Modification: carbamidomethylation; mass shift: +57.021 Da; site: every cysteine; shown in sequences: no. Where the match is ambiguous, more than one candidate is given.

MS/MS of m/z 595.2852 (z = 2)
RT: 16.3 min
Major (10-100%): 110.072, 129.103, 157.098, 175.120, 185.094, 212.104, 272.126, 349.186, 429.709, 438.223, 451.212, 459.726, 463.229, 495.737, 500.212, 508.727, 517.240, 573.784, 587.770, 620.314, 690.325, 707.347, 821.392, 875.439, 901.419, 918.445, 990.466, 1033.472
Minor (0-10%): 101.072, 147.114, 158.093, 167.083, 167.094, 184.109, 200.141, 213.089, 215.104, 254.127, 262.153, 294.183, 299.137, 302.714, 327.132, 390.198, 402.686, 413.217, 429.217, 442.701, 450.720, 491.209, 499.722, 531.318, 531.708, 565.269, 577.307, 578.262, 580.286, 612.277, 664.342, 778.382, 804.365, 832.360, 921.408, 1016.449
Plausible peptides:
* GVDPNSRN[+0.9840]SSR (confidence 0.90)
* GVDPNSR[+0.9840]NSSR (confidence 0.05)
Calculated mass: 1188.5483 Da
Mass error: +6.3 ppm
Backbone bonds with an ion: 8 of 10
Source protein: Jupiter microtubule associated homolog 1 (JPT1, Q9UK76)
Fragment ions (first sequence): 129.10 = a2; 157.10 = b2; 158.09 = y1-NH3; 175.12 = y1; 184.11 = int. PN-CO; 185.09 = int. DP-CO; 212.10 = int. PN; 213.09 = int. DP; 215.10 = int. VD; 262.15 = y2; 272.13 = b3; 299.14 = int. PNS; 327.13 = int. DPN; 349.19 = y3; 402.69 = y7-NH3(2+); 450.72 = y8-H2O(2+); 451.21 = y8-NH3(2+); 459.73 = y8(2+); 508.73 = y9-NH3(2+); 517.24 = y9(2+); 620.31 = y5; 690.33 = y6-NH3; 707.35 = y6; 804.37 = y7-NH3; 821.39 = y7; 901.42 = y8-NH3; 918.45 = y8; 1016.45 = y9-NH3; 1033.47 = y9

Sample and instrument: The sample material stems from Homo sapiens. Sample conditions: material: saliva; clinical group: healthy. The digestion used trypsin. The fragmentation method was HCD.